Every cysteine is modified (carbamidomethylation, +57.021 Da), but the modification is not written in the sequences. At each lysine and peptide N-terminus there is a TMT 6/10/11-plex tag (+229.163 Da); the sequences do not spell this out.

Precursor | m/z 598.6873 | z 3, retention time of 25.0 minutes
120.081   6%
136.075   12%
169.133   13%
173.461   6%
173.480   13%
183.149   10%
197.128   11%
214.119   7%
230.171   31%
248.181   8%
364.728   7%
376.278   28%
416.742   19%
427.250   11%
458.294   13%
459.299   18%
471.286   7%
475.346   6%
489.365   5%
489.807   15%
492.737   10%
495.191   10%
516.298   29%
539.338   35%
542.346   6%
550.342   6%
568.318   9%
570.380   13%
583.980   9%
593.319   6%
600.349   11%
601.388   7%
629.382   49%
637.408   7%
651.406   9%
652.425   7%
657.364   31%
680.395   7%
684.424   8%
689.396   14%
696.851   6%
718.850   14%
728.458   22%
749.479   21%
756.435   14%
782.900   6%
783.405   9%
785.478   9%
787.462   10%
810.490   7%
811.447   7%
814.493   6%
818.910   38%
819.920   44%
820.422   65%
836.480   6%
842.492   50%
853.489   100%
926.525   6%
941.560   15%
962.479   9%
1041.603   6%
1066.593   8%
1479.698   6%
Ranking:
1. TGQIVNVPVGPGTLGR [0.99]
Precursor error: +2.1 ppm
Explained intensity: 38%
Taxon: Chlamydomonas reinhardtii
Precursor neutral mass: 1793.040 Da
Stretches of unproven order: T1-Q3, P11-R16
Peak assignments:
| m/z | ion |
|---|---|
| 230.17 | tag ion |
| 427.25 | y9^2 |
| 516.30 | b3 |
| 600.35 | y6 |
| 601.39 | a4 |
| 629.38 | b4 |
| 657.36 | y7 |
| 728.46 | b5 |
| 756.44 | y8 |
| 814.49 | a6 |
| 842.49 | b6 |
| 853.49 | y9 |
| 941.56 | b7 |
| 1066.59 | y11 |

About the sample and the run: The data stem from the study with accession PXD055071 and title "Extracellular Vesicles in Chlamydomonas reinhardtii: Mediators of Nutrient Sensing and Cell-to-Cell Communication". Sample source (organism): Chlamydomonas reinhardtii. Sample conditions: material: extracellular vesicles from culture medium. Enzyme: trypsin. For these measurements the instrument was Orbitrap Fusion and fragmentation was done by HCD.